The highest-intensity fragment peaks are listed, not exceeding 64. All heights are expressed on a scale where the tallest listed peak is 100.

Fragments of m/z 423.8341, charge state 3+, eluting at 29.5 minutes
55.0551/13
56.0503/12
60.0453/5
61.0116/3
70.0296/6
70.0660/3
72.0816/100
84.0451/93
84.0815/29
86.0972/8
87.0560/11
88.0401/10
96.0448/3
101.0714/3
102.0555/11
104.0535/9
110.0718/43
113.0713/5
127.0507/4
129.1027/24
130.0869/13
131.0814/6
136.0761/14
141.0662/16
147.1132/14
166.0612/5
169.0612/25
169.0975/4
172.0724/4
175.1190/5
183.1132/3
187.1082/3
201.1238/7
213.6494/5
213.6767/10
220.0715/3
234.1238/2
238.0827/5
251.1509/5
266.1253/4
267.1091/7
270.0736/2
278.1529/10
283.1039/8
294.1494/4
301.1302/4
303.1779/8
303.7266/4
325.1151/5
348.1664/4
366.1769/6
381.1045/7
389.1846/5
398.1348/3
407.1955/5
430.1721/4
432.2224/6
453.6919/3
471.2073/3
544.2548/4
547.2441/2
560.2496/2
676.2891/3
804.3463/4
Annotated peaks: 147.1132 [y1]; 278.1529 [y2]; 407.1955 [y3]; 544.2548 [y4]; 129.1027 [y1-18]; 130.0869 [y1-17]; 389.1846 [y3-18]; 169.0612 [b2-18]; 283.1039 [b3-18]; 398.1348 [b4-18]; 102.0555 [a1]; 430.1721 [internal-YHE]; 84.0451 [immonium E-18]; 84.0815 [immonium K-17]; 87.0560 [immonium N]; 88.0401 [immonium D]; 104.0535 [immonium M]; 110.0718 [immonium H]; 136.0761 [immonium Y]
Suggested sequence: EGNDM[+15.9949]YHEMK
How sure: 90%
Cleavages seen: 4 of 9
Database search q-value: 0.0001
Protein: ATP synthase subunit beta (atpD, A0A3F3H0Q5)
Taxon: Fructobacillus tropaeoli

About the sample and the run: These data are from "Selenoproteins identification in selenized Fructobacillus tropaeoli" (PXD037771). Sample source (organism): Fructobacillus tropaeoli. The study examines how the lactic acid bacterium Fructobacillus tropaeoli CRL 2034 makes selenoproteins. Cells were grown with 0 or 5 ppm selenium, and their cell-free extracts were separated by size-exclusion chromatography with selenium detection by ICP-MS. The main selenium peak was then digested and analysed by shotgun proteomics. Sample details: strain: CRL 2034; material: cell-free extract; medium: MRSf; time: 24 h growth; extract: size-exclusion chromatography selenium peak fraction, trypsin digest. The digest was prepared with trypsin. Spectra were recorded on Q Exactive HF using HCD fragmentation.